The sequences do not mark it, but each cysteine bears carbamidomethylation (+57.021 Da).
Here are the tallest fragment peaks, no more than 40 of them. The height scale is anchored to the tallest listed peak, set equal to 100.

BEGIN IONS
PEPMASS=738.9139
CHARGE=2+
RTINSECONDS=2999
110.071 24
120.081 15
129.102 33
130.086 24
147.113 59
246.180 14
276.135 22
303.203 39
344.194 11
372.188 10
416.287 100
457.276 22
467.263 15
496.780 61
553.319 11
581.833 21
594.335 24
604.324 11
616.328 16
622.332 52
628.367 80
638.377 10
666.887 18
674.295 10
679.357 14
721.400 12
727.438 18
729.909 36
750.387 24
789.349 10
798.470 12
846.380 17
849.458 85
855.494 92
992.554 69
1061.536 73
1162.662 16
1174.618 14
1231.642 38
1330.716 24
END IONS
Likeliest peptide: GSGLGLHGAVPDIGVK
Match probability: 99%
Alternatives: none
Modified residues: none; Monoisotopic mass: 1475.8096 Da; Precursor error: +2.4 ppm; Cleavages seen: 13 of 15; Observed mass: 1475.813 Da; Stretches of unproven order: G1-S2, P11-D12
Fragment assignments: 147.11 (y1), 246.18 (y2), 303.20 (y3), 416.29 (y4), 628.37 (y6), 727.44 (y7), 798.47 (y8), 855.49 (y9), 992.55 (y10), 496.78 (y10(2+)), 553.32 (y11(2+)), 1162.66 (y12), 581.83 (y12(2+)), 638.38 (y13(2+)), 666.89 (y14(2+)), 372.19 (b5), 622.33 (b7), 679.36 (b8), 750.39 (b9), 849.46 (b10), 1061.54 (b12), 1174.62 (b13), 1231.64 (b14), 616.33 (b14(2+)), 1330.72 (b15), 129.10 (y1-18), 130.09 (y1-17), 467.26 (b6-18), 604.32 (b7-18), 344.19 (a5), 594.34 (a7), 729.91 (parent-18(2+)), 110.07 (immonium H)

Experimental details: The sample derives from Mus musculus. Recorded for this sample: material: primary myoblasts; genotype: floxed control (Tnf flox); time: 2 days differentiation; extract: cytoplasmic protein fraction. Enzyme: trypsin. Run on Orbitrap Exploris 480, fragmented with HCD.